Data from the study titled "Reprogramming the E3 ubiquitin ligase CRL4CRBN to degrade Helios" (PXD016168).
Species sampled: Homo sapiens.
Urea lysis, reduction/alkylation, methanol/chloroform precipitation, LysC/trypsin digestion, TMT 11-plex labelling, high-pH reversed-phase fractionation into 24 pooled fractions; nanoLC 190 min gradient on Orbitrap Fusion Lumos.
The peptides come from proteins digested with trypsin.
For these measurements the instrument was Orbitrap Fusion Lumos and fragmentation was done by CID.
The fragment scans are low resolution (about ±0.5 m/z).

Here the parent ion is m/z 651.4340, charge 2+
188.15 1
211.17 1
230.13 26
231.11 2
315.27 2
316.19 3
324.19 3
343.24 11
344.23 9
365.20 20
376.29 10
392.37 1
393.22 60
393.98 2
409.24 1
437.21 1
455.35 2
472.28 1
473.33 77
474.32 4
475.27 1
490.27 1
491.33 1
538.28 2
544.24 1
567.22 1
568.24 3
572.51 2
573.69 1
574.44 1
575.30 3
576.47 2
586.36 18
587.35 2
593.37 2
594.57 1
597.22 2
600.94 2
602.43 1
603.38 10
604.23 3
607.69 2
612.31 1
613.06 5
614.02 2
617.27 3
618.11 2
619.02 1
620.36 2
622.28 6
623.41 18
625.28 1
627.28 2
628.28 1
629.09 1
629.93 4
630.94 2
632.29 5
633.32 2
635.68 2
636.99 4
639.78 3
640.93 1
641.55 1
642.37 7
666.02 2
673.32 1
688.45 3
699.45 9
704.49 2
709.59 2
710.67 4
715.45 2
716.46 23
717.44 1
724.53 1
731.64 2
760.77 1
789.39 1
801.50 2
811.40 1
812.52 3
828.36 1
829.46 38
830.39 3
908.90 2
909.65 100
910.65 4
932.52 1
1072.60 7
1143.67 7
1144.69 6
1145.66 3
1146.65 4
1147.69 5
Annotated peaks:
* 365.20 = a1
* 376.29 = y1
* 393.22 = b1
* 473.33 = y2
* 474.32 = y2 iso1
* 575.30 = a3
* 586.36 = y3
* 587.35 = y3 iso1
* 603.38 = b3
* 604.23 = b3 iso1
* 688.45 = a4
* 699.45 = y4
* 716.46 = b4
* 717.44 = b4 iso1
* 829.46 = b5
* 830.39 = b5 iso1
* 909.65 = y6
* 910.65 = y6 iso1
Candidate sequences:
  (+229.16)-YPLLLPK(+229.16), probability 99%
Modifications: a TMT 6/10/11-plex tag on the N-terminus and a TMT 6/10/11-plex tag on K7
Monoisotopic mass: 1300.8524 Da
Precursor error: +0.8 ppm
Share of listed intensity explained: 63%
Precursor neutral mass: 1300.853 Da
Residues whose order the peaks leave open: P2-L3